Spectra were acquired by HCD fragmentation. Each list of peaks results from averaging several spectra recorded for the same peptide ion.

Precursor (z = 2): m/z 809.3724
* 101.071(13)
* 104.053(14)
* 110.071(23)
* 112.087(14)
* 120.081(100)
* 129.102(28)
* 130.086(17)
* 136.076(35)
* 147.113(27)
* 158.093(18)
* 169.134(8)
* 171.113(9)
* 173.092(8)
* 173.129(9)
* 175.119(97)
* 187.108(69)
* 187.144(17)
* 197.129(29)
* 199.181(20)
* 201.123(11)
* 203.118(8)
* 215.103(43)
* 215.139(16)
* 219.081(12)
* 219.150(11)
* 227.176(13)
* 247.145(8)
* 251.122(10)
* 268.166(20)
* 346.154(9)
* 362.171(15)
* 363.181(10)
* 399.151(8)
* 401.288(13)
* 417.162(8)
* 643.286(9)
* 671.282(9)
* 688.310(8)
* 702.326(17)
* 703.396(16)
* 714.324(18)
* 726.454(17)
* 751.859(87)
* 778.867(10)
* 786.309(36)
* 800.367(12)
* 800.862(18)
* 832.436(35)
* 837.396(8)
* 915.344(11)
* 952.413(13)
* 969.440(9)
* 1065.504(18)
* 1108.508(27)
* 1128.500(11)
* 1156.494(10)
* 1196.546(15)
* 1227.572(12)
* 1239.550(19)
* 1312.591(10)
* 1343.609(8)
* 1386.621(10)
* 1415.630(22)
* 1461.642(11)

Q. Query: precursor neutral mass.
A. 1616.730 Da, i.e. (m/z − 1.00728) × 2.

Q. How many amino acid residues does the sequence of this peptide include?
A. Residues: 14.

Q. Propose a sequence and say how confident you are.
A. DVFMGVDELQVGMR plus a sodium ion in place of a proton (+21.982 Da), site not determined - secure

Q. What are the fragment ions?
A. 101.07 immonium Q; 104.05 immonium M; 112.09 immonium R-17; 120.08 immonium F; 158.09 y(1)-17; 175.12 y(1); 187.11 a(2); 215.10 b(2); 219.15 internal-VF-28; 247.15 internal-VF; 346.15 y(3)-17; 362.17 b(3); 363.18 y(3); 702.33 y(12)^2; 703.40 y(6); 751.86 y(13)^2; 786.31 b(7); 800.37 parent-18^2; 800.86 parent-17^2; 832.44 y(7); 952.41 y(8)-17; 969.44 y(8); 1108.51 y(10)-17; 1128.50 a(10); 1156.49 b(10); 1239.55 y(11)-17; 1312.59 b(12); 1386.62 y(12)-17

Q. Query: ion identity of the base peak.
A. The signal at m/z 120.081 is annotated immonium F: the immonium ion of phenylalanine.